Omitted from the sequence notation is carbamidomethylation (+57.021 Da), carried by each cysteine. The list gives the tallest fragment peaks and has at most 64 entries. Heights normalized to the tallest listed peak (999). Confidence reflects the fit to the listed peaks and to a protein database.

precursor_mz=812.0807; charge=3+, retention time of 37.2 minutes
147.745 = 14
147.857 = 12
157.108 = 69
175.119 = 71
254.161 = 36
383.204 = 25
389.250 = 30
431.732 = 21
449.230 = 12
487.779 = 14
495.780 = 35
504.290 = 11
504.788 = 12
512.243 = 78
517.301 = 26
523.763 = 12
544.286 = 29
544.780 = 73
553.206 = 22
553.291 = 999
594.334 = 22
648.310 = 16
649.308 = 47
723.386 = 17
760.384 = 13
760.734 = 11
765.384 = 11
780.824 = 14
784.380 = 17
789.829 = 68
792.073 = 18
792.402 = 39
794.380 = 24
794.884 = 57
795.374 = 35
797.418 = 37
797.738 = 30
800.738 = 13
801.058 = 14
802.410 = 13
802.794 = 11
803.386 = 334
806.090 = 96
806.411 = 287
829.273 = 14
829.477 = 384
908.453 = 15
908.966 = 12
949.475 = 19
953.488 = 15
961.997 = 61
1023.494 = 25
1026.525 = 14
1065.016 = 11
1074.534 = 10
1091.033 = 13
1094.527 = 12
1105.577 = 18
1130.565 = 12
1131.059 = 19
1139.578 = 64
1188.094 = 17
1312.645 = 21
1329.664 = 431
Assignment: RPEEPPRKDPSSNDPLTETIR
Confidence: high, 99%
Alternative assignments: none found
Chemical formula: C102H168N32O37
Calculated mass: 2433.2248 Da
Share of listed intensity explained: 80%
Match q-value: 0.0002
Protein: Murinoglobulin-1 (Mug1, P28665)
Order not shown by the fragments: P5-R7, P10-D14, P15-L16, T17-E18, T19-I20
Fragment ions:
* 157.108 = y1-H2O
* 175.119 = y1
* 254.161 = b2
* 383.204 = b3
* 389.250 = y3
* 431.732 = b7²⁺
* 495.780 = b8²⁺
* 512.243 = b4
* 544.286 = b9-H2O²⁺
* 544.780 = b9-NH3²⁺
* 553.291 = b9²⁺
* 594.334 = internal-PPRKD
* 794.380 = b14-H2O²⁺
* 803.386 = b14²⁺
* 806.411 = precursor-NH3³⁺
* 829.477 = y7
* 908.453 = b16²⁺
* 953.488 = y17-NH3²⁺
* 961.997 = y17²⁺
* 1023.494 = b18²⁺
* 1026.525 = y18²⁺
* 1065.016 = b19-H2O²⁺
* 1091.033 = y19²⁺
* 1105.577 = b9
* 1130.565 = b20²⁺
* 1131.059 = y20-NH3²⁺
* 1139.578 = y20²⁺
* 1312.645 = y12-NH3
* 1329.664 = y12

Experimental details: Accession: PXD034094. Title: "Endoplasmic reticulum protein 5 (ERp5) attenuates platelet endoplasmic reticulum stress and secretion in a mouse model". Sample: Mus musculus. Washed mouse platelets stimulated with thrombin (0.5 U/ml, 5 min); releasate and pellet lysed in SDC, reduced, alkylated, trypsin-digested, StageTip cleanup; nanoLC C18 50 cm, 70 min gradient, Orbitrap DDA top-20 HCD. Experimental condition: genotype: wild type; material: platelet releasate; treatment: thrombin 0.5 U/ml; time: 5 min; sex: male. The digesting enzyme was trypsin. How were the spectra acquired? On Q Exactive HF, using HCD.